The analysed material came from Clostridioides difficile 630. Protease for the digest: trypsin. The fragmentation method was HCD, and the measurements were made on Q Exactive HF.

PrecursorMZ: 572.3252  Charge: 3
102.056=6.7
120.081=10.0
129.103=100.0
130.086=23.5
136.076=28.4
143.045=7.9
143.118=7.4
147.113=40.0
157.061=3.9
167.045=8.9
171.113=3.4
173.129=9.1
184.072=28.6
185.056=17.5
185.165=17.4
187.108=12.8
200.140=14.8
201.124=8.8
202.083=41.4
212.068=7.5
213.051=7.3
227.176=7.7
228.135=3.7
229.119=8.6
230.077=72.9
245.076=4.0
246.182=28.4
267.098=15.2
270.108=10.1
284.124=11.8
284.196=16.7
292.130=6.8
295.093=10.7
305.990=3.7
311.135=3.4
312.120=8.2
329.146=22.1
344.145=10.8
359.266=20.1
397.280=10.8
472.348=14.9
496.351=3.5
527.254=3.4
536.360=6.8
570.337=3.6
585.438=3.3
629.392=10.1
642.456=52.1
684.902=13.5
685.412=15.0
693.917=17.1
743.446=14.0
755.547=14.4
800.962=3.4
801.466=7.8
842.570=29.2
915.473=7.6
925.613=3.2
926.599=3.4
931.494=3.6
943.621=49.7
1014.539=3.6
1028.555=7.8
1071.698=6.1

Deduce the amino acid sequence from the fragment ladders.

For the precursor at m/z 572.3252 in charge state 3+, the neutral mass is 1713.954 Da.

The y ions, taken from the C-terminus, build up from water plus a proton (19.018):
y1 147.113: +128.095 = K
y2 246.182: +99.069 = V
y3 359.266: +113.084 = L/I
y4 472.348: +113.082 = L/I
y5 585.438: +113.090 = L/I
y6 642.456: +57.018 = G
y7 755.547: +113.091 = L/I
y8 842.570: +87.023 = S
y9 943.621: +101.051 = T
From: last y ion; to: whole peptide (MH+); difference: 771.34 = a gap of unknown composition

b ladder, read from the N-terminal end, beginning with a proton (1.007):
b2 230.077: +229.070 = a mass that would fit D + N
b3 329.146: +99.069 = V

b 329.146 plus y 943.621 differs from the neutral mass plus two protons by 443.20 = a gap of unknown composition

These steps get as far as [229.070 Da]V[443.20 Da]TSLGLLLVK, leaving the gaps open. Read L as L or I.

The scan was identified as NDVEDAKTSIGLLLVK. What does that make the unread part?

The gap of 229.070 is ND, calculated 229.070.
The gap of 443.20 is EDAK, calculated 443.202.
Peptide mass: 1713.951 Da (calculated).

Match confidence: almost certain
Annotated peaks:
imm(E)	102.056
y1-H2O	129.103
y1-NH3	130.086
int. IG-CO	143.118
y1	147.113
int. IG	171.113
int. SI-CO	173.129
int. AK	200.140
int. SI	201.124
a2	202.083
b2-H2O	212.068
b2-NH3	213.051
int. LL	227.176
int. VE	229.119
b2	230.077
int. ED	245.076
y2	246.182
int. IGL	284.196
b3-H2O	311.135
b3-NH3	312.120
b3	329.146
int. DVE	344.145
y3	359.266
int. IGLL	397.280
y4	472.348
y10++	536.360
y5	585.438
y12++	629.392
y6	642.456
y13-H2O++	684.902
y13++	693.917
y14++	743.446
y7	755.547
y15++	800.962
y8	842.570
y9-H2O	925.613
y9-NH3	926.599
y9	943.621